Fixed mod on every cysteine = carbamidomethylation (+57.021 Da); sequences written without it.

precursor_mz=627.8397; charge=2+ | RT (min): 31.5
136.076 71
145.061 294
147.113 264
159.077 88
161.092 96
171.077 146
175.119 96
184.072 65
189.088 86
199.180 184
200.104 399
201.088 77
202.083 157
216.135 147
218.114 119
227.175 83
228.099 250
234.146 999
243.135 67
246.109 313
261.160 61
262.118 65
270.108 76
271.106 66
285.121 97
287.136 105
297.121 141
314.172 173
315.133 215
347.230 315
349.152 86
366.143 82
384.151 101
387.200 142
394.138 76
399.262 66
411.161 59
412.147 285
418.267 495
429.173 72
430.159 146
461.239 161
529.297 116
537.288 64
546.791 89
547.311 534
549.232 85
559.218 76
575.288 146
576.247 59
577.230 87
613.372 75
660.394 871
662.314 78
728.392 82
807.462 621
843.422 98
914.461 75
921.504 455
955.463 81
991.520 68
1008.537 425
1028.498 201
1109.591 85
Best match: ILNADDLIPDR
Probability correct: 90%
Elemental formula: C54H91N15O19
Precursor error: +2.6 ppm
Matched intensity: 9%
Backbone bonds with an ion: 7 of 10
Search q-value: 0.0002
Precursor neutral mass: 1253.665 Da
Order not shown by the fragments: P9-D10
Fragment annotation: {"y(1)": 175.119, "a(2)": 199.180, "b(2)": 227.175, "y(3)": 387.200, "y(5)": 613.372, "y(6)": 728.392, "y(7)": 843.422, "y(8)": 914.461, "y(9)": 1028.498}

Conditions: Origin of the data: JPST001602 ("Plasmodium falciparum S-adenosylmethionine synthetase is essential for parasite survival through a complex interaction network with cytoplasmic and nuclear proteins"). Recorded for this sample: organism: Plasmodium falciparum; strain: NF54; extract: streptavidin pull-down of biotinylated proteins; method: nanoLC-MS/MS Orbitrap Exploris 480 DDA positive mode. Proteolytic enzyme: trypsin. Spectra were acquired by HCD fragmentation.